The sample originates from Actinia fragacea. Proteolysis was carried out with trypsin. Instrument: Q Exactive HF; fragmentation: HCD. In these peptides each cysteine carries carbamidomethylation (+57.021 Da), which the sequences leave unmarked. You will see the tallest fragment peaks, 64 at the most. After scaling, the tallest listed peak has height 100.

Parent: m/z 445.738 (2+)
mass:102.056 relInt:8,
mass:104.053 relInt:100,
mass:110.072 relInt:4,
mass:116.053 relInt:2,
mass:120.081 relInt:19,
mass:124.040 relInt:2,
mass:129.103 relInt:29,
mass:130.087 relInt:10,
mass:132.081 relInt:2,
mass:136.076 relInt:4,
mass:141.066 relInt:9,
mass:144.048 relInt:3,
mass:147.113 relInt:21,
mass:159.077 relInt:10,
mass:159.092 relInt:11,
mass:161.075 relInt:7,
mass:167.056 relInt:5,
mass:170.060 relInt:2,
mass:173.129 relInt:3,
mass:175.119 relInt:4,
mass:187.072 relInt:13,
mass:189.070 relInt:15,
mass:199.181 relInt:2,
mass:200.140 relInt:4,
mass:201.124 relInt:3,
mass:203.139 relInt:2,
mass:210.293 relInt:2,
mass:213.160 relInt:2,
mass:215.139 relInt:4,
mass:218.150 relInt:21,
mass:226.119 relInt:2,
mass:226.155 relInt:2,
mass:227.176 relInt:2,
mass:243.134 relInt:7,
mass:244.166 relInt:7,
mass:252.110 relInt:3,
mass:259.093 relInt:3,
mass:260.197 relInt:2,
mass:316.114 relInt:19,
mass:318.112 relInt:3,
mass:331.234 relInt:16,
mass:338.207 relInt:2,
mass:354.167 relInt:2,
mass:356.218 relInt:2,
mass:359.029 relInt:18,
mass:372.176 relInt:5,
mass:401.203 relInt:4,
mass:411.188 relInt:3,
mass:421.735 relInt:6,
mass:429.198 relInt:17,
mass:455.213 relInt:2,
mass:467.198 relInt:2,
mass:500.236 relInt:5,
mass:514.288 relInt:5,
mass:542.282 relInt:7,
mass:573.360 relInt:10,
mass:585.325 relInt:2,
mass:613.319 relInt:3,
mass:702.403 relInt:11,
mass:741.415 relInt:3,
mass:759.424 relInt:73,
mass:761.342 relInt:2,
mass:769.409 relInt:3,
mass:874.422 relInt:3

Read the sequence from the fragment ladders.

A precursor at m/z 445.738 with charge 2+ means a neutral mass of 889.461 Da.

The y series is read from the C-terminus and starts from water plus a proton (19.018):
y1 147.113: +128.095 = K
y2 218.150: +71.037 = A
y3 331.234: +113.084 = L/I
y5 573.360: +242.126 = perhaps E + L/I, or K + N (order unknown)
y6 702.403: +129.043 = E
y7 759.424: +57.021 = G
From: last y ion; to: whole peptide (MH+); difference: 131.04 = M

b ions: N-terminus first, starting mass one proton (1.007):
b2 189.070: +188.063 = perhaps G + M, or S + T (order unknown)
b3 318.112: +129.042 = E

These singly charged ions give only part of the sequence: MGE(242.126 Da)LAK. L is written for L/I.

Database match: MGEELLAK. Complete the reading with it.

EL weighs 242.127, for the gap of 242.126.
Its calculated mass is 889.458 Da, and the precursor gives 889.461.

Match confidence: 99%
Annotation:
mz,ion
104.053,immonium M
759.424,y7+
129.103,y1-H2O+
147.113,y1+
218.150,y2+
316.114,GEE internal
429.198,GEEL internal
331.234,y3+
189.070,b2+
187.072,GE internal
702.403,y6+
130.087,y1-NH3+
159.077,GE-CO internal
573.360,y5+
102.056,immonium E
243.134,EL internal
161.075,a2+
372.176,EEL internal
215.139,EL-CO internal
200.140,y2-H2O+
259.093,EE internal
318.112,b3+
741.415,y7-H2O+
201.124,y2-NH3+
199.181,LL-CO internal
356.218,ELL internal
338.207,ELL-H2O internal
354.167,EEL-H2O internal
227.176,LL internal